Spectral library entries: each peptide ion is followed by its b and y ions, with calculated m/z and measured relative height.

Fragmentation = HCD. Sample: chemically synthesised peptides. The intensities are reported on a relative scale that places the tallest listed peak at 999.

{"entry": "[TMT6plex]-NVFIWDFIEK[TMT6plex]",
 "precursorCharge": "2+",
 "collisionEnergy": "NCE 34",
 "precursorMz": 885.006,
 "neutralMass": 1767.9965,
 "msms": [[344.213,829,"b1"],[376.276,689,"y1"],[443.282,909,"b2"],[505.318,450,"y2"],[590.350,999,"b3"],[618.402,220,"y3"],[703.434,699,"b4"],[765.471,659,"y4"],[880.498,330,"y5"],[889.513,150,"b5"],[1004.540,430,"b6"],[1066.577,460,"y6"],[1151.609,100,"b7"],[1179.661,170,"y7"],[1264.693,60,"b8"],[1326.729,220,"y8"],[1393.735,50,"b9"],[1425.798,50,"y9"]]}

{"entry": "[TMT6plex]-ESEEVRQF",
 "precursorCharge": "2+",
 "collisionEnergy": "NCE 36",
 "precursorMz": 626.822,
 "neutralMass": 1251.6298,
 "msms": [[166.086,70,"y1"],[294.145,50,"y2"],[359.213,150,"b1"],[446.245,90,"b2"],[450.246,50,"y3"],[480.253,480,"b6++"],[544.283,120,"b7++"],[549.314,509,"y4"],[575.287,270,"b3"],[678.357,140,"y5"],[704.330,999,"b4"],[803.398,360,"b5"],[807.400,50,"y6"],[894.432,340,"y7"]]}

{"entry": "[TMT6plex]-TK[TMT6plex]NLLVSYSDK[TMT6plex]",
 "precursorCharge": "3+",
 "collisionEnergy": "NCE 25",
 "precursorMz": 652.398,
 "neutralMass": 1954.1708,
 "msms": [[376.276,250,"y1"],[401.763,40,"b3++"],[458.305,290,"b4++"],[491.303,150,"y2"],[514.847,789,"b5++"],[564.381,999,"b6++"],[578.335,340,"y3"],[607.897,380,"b7++"],[689.429,280,"b8++"],[732.945,120,"b9++"],[741.398,180,"y4"],[790.458,290,"b10++"],[828.430,450,"y5"],[927.498,220,"y6"],[1040.583,70,"y7"]]}

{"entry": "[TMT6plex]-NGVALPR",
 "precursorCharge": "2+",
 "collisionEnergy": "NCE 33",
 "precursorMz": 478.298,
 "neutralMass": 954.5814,
 "msms": [[175.119,373,"y1"],[272.172,242,"y2"],[344.213,192,"b1"],[385.256,40,"y3"],[401.235,101,"b2"],[456.293,131,"y4"],[500.303,293,"b3"],[555.361,61,"y5"],[571.340,908,"b4"],[612.383,212,"y6"],[684.424,999,"b5"]]}

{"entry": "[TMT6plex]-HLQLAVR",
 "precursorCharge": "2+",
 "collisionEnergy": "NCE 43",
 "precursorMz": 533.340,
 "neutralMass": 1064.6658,
 "msms": [[175.119,999,"y1"],[274.187,70,"y2"],[345.224,100,"y3"],[361.232,240,"b4++"],[367.229,659,"b1"],[396.750,60,"b5++"],[458.309,100,"y4"],[480.313,440,"b2"],[586.367,180,"y5"],[608.372,769,"b3"],[699.451,400,"y6"],[721.456,330,"b4"],[792.493,300,"b5"]]}

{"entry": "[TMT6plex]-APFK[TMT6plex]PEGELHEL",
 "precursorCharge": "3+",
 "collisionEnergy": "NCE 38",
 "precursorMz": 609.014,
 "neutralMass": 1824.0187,
 "msms": [[132.102,20,"y1"],[301.207,140,"b1"],[398.203,90,"y3"],[451.797,210,"b4++"],[511.287,20,"y4"],[545.328,10,"b3"],[564.845,80,"b6++"],[593.355,70,"b7++"],[657.877,999,"b8++"],[697.352,10,"y6"],[714.419,609,"b9++"],[762.917,20,"y11++"],[782.948,20,"b10++"],[902.586,10,"b4"],[923.447,10,"y8"]]}